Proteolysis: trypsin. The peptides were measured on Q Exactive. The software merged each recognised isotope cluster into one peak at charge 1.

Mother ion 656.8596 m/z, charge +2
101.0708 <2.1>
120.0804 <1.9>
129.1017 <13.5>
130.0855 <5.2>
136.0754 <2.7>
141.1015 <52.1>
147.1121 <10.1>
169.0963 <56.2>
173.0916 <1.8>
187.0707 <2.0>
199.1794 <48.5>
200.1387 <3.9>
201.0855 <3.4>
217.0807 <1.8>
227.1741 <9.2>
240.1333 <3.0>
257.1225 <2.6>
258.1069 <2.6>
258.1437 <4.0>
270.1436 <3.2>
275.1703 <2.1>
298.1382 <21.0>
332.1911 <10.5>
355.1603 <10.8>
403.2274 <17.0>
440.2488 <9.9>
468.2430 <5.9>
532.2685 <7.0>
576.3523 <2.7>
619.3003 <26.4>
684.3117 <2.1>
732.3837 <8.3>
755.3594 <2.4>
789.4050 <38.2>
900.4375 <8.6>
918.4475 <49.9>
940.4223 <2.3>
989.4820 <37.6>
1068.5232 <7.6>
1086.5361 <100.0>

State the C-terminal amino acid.
Lysine [K].

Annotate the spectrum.
Imm-Q	101.0708
y_1-18	129.1017
y_1-17	130.0855
int(PA-28)	141.1015
y_1	147.1121
int(PA)	169.0963
int(AE-28)	173.0916
int(EG)	187.0707
a_2	199.1794
int(AE)	201.0855
int(SE)	217.0807
b_2	227.1741
int(AGQ)	257.1225
int(AEG)	258.1069
y_2-17	258.1437
y_2	275.1703
int(PAE)	298.1382
y_3	332.1911
int(PAEG)	355.1603
y_4	403.2274
int(PAEGL)	468.2430
y_5	532.2685
y_6	619.3003
y_7	732.3837
y_8	789.4050
y_9-18	900.4375
y_9	918.4475
y_10	989.4820
y_11-18	1068.5232
y_11	1086.5361

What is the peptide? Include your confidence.
1. LIPAEGLSEAGQK (very high, 99%)

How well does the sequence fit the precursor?
The mass error is +0.9 ppm, as the calculated m/z is 656.8590.